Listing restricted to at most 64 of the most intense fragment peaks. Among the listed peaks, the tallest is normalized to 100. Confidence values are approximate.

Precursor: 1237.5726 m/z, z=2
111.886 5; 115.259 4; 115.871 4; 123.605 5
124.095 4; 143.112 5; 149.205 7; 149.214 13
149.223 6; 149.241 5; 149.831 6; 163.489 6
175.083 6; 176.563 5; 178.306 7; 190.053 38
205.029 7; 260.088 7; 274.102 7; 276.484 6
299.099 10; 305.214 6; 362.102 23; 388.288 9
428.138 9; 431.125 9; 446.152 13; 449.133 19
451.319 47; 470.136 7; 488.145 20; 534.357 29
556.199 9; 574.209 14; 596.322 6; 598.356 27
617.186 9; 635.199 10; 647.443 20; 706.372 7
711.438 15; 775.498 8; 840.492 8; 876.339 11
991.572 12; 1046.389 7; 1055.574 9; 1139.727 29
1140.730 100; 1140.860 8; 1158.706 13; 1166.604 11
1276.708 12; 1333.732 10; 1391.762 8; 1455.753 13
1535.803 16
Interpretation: [Acetyl]-M[Oxidation]DGSGEQLGSGGPTSSEQIM[Oxidation]K[TMTpro]
Confidence: 90%
Alternatives: none in contention
Mods: acetylation on the N-terminus, oxidation on M1, oxidation on M20 and a TMTpro tag on K21 | Precursor mass error: +1.3 ppm | Matched intensity: 46% | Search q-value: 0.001 | Precursor neutral mass: 2473.131 Da
Fragment annotation: y1+ (451.319) | b1+ (190.053) | y2-CH4SO+ (534.357) | y2+ (598.356) | b3+ (362.102) | b5-H2O+ (488.145) | y3-CH4SO+ (647.443) | b4+ (449.133) | y3+ (711.438) | y6-CH4SO+ (991.572) | y9-CH4SO+ (1276.708) | b8+ (876.339) | b6+ (635.199) | y10-CH4SO+ (1333.732) | y6+ (1055.574) | b6-H2O+ (617.186) | b4-H2O+ (431.125) | y4-CH4SO+ (775.498) | internal-DGS (260.088) | internal-SGE (274.102) | whole tag (305.214)

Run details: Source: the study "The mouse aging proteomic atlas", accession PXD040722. Derived from Mus musculus. Experimental condition: strain: C57BL/6J; genotype: wild type; mixed in run: ages 6, 15, 24 and 30 months. The protein sample was treated with trypsin for digestion. Spectra were acquired on Orbitrap Fusion Lumos.